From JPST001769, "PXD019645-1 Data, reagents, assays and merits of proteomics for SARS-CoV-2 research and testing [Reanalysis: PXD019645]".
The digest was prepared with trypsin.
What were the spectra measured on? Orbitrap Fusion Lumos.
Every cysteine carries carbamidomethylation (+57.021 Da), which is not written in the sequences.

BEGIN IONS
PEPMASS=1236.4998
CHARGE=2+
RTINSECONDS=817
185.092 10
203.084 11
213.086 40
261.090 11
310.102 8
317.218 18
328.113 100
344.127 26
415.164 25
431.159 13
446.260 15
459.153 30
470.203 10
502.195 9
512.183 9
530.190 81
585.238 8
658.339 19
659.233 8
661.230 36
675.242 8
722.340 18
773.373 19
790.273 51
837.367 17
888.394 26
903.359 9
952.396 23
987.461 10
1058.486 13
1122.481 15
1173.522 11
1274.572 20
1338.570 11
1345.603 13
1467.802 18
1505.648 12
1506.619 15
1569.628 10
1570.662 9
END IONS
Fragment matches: y3 (317.22) | y4 (446.26) | y6 (722.34) | y7 (837.37) | y8 (952.40) | y12 (1338.57) | y14 (1569.63) | b2 (213.09) | b3 (328.11) | b4 (459.15) | b5 (530.19) | b6 (661.23) | b7 (790.27) | b8 (903.36) | y6-CH4SO (658.34) | y8-CH4SO (888.39) | y9-CH4SO (987.46) | y11-CH4SO (1173.52) | y12-CH4SO (1274.57) | y13-CH4SO (1345.60) | y14-CH4SO (1505.65) | b3-H2O (310.10) | b5-H2O (512.18) | a2 (185.09) | a4 (431.16) | a5 (502.20) | internal MA (203.08) | internal ME (261.09) | internal PDM (344.13) | internal PDMA (415.16) | internal PDMAME (675.24)
Match: DPDMAMEICATDAVDDM(+15.99)EEGLK
Estimated confidence: secure
Elemental formula: C98H158N24O42S4
Calculated mass: 2470.9848 Da
Precursor mass error: +0.1 ppm
Share of listed intensity explained: 86%
Order not shown by the fragments: D1-P2, C9-A10, T11-V14, M17-E18, G20-K22